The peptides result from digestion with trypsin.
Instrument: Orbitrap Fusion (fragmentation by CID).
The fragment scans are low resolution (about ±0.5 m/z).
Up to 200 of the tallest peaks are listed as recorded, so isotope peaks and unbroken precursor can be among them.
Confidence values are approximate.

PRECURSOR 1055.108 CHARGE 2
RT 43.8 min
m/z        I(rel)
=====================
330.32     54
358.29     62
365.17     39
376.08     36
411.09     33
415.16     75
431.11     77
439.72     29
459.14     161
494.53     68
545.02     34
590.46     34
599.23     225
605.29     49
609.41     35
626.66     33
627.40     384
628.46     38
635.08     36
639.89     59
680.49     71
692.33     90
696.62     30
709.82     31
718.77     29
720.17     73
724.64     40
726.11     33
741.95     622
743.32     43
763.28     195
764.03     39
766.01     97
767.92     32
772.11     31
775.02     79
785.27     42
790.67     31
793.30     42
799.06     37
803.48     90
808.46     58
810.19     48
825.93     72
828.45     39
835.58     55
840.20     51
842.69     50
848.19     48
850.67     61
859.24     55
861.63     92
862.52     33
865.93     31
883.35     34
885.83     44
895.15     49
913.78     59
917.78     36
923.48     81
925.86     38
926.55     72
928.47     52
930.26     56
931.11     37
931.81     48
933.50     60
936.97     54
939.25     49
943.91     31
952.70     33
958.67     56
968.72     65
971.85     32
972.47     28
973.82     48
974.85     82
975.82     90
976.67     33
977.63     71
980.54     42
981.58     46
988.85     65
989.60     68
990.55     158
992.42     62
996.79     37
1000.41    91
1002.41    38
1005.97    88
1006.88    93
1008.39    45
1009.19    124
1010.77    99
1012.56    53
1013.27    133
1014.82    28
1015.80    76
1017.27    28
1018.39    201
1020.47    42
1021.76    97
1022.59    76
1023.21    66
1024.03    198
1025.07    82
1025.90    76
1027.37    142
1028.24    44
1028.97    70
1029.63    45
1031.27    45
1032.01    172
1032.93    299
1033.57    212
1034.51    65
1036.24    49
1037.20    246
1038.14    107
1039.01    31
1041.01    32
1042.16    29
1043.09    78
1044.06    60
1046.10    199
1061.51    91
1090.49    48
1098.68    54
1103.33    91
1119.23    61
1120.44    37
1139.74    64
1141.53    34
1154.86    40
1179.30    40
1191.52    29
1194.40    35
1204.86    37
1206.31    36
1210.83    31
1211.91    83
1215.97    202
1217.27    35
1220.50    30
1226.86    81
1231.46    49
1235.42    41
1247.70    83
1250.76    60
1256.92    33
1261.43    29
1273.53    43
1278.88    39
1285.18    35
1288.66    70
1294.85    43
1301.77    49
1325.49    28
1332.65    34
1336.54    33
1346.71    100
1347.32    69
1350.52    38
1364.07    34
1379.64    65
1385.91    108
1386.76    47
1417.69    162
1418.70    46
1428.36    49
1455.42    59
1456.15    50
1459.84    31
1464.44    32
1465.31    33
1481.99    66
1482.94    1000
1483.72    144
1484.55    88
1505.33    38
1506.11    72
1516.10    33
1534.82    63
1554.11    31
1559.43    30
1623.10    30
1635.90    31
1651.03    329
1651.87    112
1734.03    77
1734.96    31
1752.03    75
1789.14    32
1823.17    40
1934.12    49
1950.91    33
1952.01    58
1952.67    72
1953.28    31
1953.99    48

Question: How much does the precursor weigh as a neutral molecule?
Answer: With 1.00728 as the proton mass, (m/z − 1.00728) × 2 = 2108.201 Da.

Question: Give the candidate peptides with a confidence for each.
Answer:
1. [TMT6plex]-GATPAPPGK[Acetyl]AGAVASQTK[TMT6plex]	confident

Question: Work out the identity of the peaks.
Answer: y3 +QTK[TMT6plex] at 605.29; y4 +S at 692.33; y5 +A at 763.28; y7 +AV at 933.50; y8 +G at 990.55; y9 +A at 1061.51; y11 +GK[Acetyl] at 1288.66; y12 +P at 1385.91; y13 +P at 1482.94; y13^2 at 741.95; y15 +PA at 1651.03; y16 +T at 1752.03; b3 +[TMT6plex]-GAT at 459.14; b5 +PA at 627.40; b12 at 1247.70; b13 +V at 1346.71; b14 +A at 1417.69; b5-H2O at 609.41; b7-H2O at 803.48; a5 at 599.23; precursor-H2O^2 at 1046.10; b5 13C at 628.46; y12 13C at 1386.76; b14 13C at 1418.70; y15 13C at 1651.87

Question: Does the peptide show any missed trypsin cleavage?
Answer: No missed sites.